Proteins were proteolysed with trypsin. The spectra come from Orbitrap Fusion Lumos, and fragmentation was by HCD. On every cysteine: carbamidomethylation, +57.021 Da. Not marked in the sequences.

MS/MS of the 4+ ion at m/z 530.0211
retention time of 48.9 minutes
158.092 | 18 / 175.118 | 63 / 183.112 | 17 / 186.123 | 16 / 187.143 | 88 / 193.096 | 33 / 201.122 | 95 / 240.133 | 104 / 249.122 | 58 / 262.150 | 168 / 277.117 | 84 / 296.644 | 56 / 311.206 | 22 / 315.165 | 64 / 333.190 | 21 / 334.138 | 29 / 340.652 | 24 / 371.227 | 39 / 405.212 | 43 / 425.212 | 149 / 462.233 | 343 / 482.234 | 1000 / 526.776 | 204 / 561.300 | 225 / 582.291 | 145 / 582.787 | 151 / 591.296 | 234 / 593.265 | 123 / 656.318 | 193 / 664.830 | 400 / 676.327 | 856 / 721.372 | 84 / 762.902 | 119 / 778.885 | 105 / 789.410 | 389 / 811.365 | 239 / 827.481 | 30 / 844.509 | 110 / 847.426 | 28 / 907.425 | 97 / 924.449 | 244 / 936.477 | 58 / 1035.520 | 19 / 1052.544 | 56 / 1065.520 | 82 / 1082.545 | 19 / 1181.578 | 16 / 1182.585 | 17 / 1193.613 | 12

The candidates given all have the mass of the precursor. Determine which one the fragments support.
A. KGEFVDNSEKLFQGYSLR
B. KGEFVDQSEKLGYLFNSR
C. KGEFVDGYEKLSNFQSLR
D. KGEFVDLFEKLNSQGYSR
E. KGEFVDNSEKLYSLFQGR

The answer is KGEFVDLFEKLNSQGYSR, option D. The number of matched b and y ions is 8 for A, 9 for B, 8 for C, 22 for D and 8 for E.

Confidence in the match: firm, 99%
Annotation:
y1 175.118
y2 262.150
y3 425.212
y4 482.234
y7 811.365
y8 924.449
y9 1052.544
y9^2+ 526.776
y10 1181.578
y10^2+ 591.296
y11^2+ 664.830
y12^2+ 721.372
y13^2+ 778.885
b2 186.123
b3 315.165
b4 462.233
b5 561.300
b6 676.327
b7 789.410
b8 936.477
b9 1065.520
b10 1193.613
y1-17 158.092
y5-17 593.265
y5-18^2+ 296.644
y6-17^2+ 340.652
y8-17 907.425
y9-17 1035.520
y10-18^2+ 582.291
y10-17^2+ 582.787
y11-17^2+ 656.318
int EF-28 249.122
int EF 277.117
int GEF 334.138
int EKL 371.227
int FEK 405.212
y10 isotope 1182.585